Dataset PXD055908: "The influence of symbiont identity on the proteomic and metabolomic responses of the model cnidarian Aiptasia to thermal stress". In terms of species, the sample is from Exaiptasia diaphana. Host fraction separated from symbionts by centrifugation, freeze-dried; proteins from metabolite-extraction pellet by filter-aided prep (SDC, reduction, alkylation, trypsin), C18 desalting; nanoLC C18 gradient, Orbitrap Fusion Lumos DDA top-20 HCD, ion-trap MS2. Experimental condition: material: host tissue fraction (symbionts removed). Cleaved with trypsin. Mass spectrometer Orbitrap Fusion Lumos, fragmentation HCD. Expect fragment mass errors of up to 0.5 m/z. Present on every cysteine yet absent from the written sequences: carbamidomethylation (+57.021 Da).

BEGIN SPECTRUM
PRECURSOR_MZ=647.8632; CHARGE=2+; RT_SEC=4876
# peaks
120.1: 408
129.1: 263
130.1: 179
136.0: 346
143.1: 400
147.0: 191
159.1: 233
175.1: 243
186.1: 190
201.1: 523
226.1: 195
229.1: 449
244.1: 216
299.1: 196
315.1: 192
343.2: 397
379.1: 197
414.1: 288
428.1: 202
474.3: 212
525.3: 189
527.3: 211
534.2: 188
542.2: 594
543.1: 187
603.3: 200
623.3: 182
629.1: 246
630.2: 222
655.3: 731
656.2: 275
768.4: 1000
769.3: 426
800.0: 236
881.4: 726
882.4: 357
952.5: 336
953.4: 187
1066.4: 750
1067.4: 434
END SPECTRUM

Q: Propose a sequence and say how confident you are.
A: VENALLLYFGR (high, 99%)

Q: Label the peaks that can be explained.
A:
- y6, 768.4
- y9, 1066.4
- y5, 655.3
- y7, 881.4
- y4, 542.2
- a2, 201.1
- b2, 229.1
- y9 isotope, 1067.4
- y6 isotope, 769.3
- imm(F), 120.1
- b3, 343.2
- y7 isotope, 882.4
- imm(Y), 136.0
- y8, 952.5
- b4, 414.1
- y5 isotope, 656.2
- y1, 175.1
- b5, 527.3
- y3, 379.1
- a3, 315.1
- y9²⁺, 534.2
- y4 isotope, 543.1
- y8 isotope, 953.4
- b6-NH3, 623.3

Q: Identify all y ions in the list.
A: y1, y3, y4, y5, y6, y7, y8 and y9.

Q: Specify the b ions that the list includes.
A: b2, b3, b4 and b5.